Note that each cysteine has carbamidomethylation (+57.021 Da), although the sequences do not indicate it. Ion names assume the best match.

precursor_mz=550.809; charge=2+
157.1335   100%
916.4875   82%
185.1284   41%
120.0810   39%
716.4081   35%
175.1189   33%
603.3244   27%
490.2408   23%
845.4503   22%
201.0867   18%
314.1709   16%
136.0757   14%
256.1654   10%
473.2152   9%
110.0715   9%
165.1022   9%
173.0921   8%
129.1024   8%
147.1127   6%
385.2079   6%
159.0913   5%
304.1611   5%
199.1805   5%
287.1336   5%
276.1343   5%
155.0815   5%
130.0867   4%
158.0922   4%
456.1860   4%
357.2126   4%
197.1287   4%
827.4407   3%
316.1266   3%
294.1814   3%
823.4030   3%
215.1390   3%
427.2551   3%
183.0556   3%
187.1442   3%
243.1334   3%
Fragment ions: 157.1335 -> a2, 916.4875 -> y7, 185.1284 -> b2, 716.4081 -> y5, 175.1189 -> y1, 603.3244 -> y4, 490.2408 -> y3, 845.4503 -> y6, 201.0867 -> internal-AE, 314.1709 -> internal-IAE, 256.1654 -> b3, 473.2152 -> y3-NH3, 173.0921 -> internal-AE-CO, 385.2079 -> b4, 159.0913 -> immonium W, 304.1611 -> y2, 287.1336 -> y2-NH3, 158.0922 -> y1-NH3, 357.2126 -> a4, 827.4407 -> y6-H2O, 316.1266 -> internal-WE, 215.1390 -> internal-EL-CO, 427.2551 -> internal-IAEL, 243.1334 -> internal-EL
ID: AIAELIWER - 99%
Mods: none
Intensity explained: 79%
Cleavages seen: 7 of 8
Observed mass: 1099.603 Da
Order not fixed by the main ion series: A1-I2

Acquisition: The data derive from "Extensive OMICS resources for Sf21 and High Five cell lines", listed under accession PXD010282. The study covers Spodoptera frugiperda and Trichoplusia ni. The sample: strain: Sf21; material: cells; extract: tryptic peptides, high pH reversed-phase prefractionated; method: MaxQuant Andromeda peak list, HCD FTMS. enzyme=trypsin. The peak lists were processed by MaxQuant, which moves fragments of known charge to their 1+ m/z.